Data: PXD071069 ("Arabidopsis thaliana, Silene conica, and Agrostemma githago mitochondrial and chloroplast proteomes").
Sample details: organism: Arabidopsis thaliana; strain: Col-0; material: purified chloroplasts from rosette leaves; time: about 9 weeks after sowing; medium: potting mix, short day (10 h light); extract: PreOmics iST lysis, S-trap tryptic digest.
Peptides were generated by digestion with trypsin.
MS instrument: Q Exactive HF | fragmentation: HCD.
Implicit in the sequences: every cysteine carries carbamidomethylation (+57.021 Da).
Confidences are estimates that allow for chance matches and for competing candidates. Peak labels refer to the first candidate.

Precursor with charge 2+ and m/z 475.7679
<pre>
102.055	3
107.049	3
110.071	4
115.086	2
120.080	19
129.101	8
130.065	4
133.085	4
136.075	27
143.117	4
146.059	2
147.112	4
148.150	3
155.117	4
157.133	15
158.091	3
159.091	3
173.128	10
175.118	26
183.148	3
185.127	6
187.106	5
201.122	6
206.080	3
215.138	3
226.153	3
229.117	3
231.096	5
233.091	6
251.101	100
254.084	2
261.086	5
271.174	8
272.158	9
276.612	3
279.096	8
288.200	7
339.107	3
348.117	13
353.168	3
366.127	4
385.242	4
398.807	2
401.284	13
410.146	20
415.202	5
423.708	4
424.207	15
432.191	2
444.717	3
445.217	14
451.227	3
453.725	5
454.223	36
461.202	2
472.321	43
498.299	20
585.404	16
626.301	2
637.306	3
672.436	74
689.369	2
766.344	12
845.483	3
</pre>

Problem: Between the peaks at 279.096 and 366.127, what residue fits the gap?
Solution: Difference 87.031, in line with serine (S) (residue mass 87.032).

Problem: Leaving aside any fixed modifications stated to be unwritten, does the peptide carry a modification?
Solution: Nope.

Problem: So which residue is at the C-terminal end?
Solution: Residue: arginine (R).

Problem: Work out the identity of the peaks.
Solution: 175.118 -> y1 | 288.200 -> y2 | 401.284 -> y3 | 472.321 -> y4 | 585.404 -> y5 | 672.436 -> y6 | 279.096 -> b2 | 366.127 -> b3 | 158.091 -> y1-NH3 | 271.174 -> y2-NH3 | 261.086 -> b2-H2O | 348.117 -> b3-H2O | 461.202 -> b4-H2O | 251.101 -> a2 | 157.133 -> int. IA-CO | 173.128 -> int. SI-CO | 185.127 -> int. IA | 201.122 -> int. SI | 272.158 -> int. SIA | 385.242 -> int. SIAI | 136.075 -> immonium Y

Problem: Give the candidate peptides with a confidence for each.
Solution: DYSIAIIR - 99%

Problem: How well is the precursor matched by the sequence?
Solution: Taking 475.7689 as the calculated m/z, the error equals -2.1 ppm.

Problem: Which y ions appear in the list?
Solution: y1, y2, y3, y4, y5 and y6.